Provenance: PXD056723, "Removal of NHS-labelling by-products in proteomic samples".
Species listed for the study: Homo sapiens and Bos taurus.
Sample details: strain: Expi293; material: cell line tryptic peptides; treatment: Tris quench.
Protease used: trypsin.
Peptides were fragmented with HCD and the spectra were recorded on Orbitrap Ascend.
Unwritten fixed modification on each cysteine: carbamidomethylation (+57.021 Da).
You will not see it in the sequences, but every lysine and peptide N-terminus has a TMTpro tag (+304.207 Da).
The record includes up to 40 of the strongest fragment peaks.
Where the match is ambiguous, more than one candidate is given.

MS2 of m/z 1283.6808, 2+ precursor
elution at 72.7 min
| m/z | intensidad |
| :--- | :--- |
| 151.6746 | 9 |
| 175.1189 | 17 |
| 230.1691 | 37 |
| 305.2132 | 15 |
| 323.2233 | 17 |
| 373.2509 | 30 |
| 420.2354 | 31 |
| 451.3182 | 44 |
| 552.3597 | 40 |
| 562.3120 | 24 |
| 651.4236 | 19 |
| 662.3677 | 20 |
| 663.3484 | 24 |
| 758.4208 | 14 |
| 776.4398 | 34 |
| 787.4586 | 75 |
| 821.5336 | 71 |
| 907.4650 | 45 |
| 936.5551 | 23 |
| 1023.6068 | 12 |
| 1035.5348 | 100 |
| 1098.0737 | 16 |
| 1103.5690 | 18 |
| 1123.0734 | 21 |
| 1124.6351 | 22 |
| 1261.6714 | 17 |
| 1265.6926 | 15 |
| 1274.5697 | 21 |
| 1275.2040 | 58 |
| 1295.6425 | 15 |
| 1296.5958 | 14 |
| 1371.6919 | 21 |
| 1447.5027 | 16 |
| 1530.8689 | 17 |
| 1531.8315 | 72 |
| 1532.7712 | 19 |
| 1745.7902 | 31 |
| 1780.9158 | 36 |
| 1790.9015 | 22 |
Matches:
- DAATIMQPYFTSN(deam)GLVTK: very high, 99%
Chemical formula: C103[13C]14H186N22[15N]4O35S
Theoretical neutral mass: 2565.3646 Da
Precursor mass error: -6.8 ppm
Matched intensity: 57%
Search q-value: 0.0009
Measured neutral mass: 2565.347 Da
Fragment matches: 305.2132 cleaved tag, 420.2354 b1, 451.3182 y1, 552.3597 y2, 562.3120 b3, 651.4236 y3, 663.3484 b4, 758.4208 b5-H2O, 776.4398 b5, 821.5336 y5, 907.4650 b6, 936.5551 y6, 1023.6068 y7, 1035.5348 b7, 1124.6351 y8, 1295.6425 b9, 1531.8315 y11, 1745.7902 b13, 1790.9015 y13